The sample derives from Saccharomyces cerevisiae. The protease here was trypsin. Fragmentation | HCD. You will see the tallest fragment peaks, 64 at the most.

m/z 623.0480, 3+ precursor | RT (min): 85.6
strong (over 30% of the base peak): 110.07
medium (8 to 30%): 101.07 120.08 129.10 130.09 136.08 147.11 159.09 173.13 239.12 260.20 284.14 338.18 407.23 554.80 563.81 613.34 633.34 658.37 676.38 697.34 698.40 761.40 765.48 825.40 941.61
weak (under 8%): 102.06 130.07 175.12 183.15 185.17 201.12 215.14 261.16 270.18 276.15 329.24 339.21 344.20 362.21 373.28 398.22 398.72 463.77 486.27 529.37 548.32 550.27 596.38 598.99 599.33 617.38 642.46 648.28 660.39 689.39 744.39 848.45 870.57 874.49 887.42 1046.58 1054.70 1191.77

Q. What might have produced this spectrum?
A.
- HTVPIQHLAEVIGVLLK (prob. 99%)

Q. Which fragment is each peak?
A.
Q immonium: 101.07
E immonium: 102.06
H immonium: 110.07
y1-H2O: 129.10
y1-NH3: 130.09
y1: 147.11
int. TV-CO: 173.13
int. TV: 201.12
b2: 239.12
y2: 260.20
int. VIG: 270.18
b3: 338.18
int. PIQ: 339.21
y3: 373.28
b7-H2O++: 398.22
b7++: 407.23
b8++: 463.77
y5: 529.37
b5: 548.32
b10-H2O++: 554.80
b10++: 563.81
y11++: 596.38
b11++: 613.34
p-NH3+++: 617.38
y6: 642.46
b6-H2O: 658.37
int. PIQHLA: 660.39
b6: 676.38
b13-H2O++: 689.39
b13++: 698.40
y14++: 765.48
y8: 870.57
y9: 941.61
y10: 1054.70
y11: 1191.77

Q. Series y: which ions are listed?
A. y1, y2, y3, y5, y6, y8, y9, y10, y11 and y14.

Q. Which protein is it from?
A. Probable proline--tRNA ligase, mitochondrial (AIM10, P39965), residues 558 to 574.

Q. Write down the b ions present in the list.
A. b2, b3, b5, b6, b7, b8, b10, b11 and b13.